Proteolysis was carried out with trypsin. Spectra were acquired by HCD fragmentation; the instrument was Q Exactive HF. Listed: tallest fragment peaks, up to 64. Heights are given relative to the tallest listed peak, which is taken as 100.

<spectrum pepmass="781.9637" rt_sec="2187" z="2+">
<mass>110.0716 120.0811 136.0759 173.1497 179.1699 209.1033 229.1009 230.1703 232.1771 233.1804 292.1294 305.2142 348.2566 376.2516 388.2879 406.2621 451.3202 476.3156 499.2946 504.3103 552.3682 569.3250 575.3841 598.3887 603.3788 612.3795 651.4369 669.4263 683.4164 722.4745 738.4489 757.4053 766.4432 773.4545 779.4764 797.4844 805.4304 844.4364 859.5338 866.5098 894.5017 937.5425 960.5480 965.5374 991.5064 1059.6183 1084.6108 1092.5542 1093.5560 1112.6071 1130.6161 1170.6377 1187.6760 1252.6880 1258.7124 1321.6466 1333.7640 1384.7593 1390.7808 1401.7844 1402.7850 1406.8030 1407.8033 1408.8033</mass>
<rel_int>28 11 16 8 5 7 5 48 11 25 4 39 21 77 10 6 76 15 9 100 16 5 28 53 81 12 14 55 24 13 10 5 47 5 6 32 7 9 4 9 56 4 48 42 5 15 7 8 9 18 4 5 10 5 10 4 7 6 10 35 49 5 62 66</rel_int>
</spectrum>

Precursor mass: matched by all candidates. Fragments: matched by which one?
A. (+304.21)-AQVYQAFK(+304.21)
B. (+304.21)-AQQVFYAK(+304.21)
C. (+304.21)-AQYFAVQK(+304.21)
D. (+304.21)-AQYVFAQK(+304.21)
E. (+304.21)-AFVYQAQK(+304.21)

Best fit: A

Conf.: near certain, 99%
Annotation: 451.3202 y1 | 598.3887 y2 | 669.4263 y3 | 797.4844 y4 | 960.5480 y5 | 1059.6183 y6 | 1187.6760 y7 | 376.2516 b1 | 504.3103 b2 | 603.3788 b3 | 766.4432 b4 | 894.5017 b5 | 965.5374 b6 | 1112.6071 b7 | 779.4764 y4-H2O | 1170.6377 y7-NH3 | 348.2566 a1 | 476.3156 a2 | 575.3841 a3 | 738.4489 a4 | 866.5098 a5 | 937.5425 a6 | 1084.6108 a7 | 773.4545 parent-NH3 2+ | 292.1294 int. YQ | 120.0811 immonium F | 136.0759 immonium Y | 305.2142 intact tag